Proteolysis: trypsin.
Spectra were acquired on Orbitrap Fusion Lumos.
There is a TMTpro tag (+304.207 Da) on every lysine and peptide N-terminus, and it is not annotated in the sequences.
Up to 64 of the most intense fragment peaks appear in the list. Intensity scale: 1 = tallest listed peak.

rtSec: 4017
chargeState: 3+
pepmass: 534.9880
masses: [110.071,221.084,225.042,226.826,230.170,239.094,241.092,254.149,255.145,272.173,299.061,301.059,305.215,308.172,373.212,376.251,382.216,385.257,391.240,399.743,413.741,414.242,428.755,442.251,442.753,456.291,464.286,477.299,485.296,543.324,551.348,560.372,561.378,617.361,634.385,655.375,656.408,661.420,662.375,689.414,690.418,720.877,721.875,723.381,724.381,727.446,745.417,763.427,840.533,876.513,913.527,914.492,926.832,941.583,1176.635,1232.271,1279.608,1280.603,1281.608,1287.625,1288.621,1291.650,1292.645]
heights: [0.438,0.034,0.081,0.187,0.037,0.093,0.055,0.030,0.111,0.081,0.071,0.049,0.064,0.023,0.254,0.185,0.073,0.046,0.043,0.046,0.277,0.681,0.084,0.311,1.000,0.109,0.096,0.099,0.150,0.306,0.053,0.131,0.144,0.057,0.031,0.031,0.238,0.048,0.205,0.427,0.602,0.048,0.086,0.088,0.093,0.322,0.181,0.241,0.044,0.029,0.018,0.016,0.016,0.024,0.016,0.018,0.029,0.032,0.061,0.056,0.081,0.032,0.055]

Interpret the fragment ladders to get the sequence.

At charge 3+, a precursor m/z of 534.9880 gives a neutral mass of 1601.942 Da.

Here is the y series, read from the C-terminus and starting from water plus a proton (19.018):
y2 272.173: +253.155 = a gap consistent with P + R
y3 385.257: +113.084 = L/I
y4 456.291: +71.034 = A
y5 543.324: +87.033 = S
y6 656.408: +113.084 = L/I
y7 727.446: +71.038 = A
y8 840.533: +113.087 = L/I
y9 941.583: +101.050 = T
Gap between the last y ion and the whole peptide (MH+): 661.37 = an unassigned stretch

From a start of one proton (1.007), the b ions read from the N-terminal end:
b1 376.251: +375.244 = A with the terminal +304.21
b2 477.299: +101.048 = T
b4 662.375: +185.076 = a gap consistent with A + N, or G + Q
b5 763.427: +101.052 = T
b6 876.513: +113.086 = L/I

These singly charged ions give only part of the sequence: AT[185.076]TLALSAL[253.155]. Read L as L or I.

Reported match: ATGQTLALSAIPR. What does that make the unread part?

Gap 185.076 -> GQ (185.080)
Gap 253.155 -> PR (253.154)
Calculated mass 1601.943 Da; observed 1601.942 Da.

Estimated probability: 99%
Peak assignments: y7 at 727.446, y5 at 543.324, b5 at 763.427, y6 at 656.408, b4 at 662.375, b1 at 376.251, b5-H2O at 745.417, y2-NH3 at 255.145, y4 at 456.291, b2 at 477.299, y2 at 272.173, whole tag at 305.215, y3 at 385.257, y8 at 840.533, a4 at 634.385, b6 at 876.513, y9 at 941.583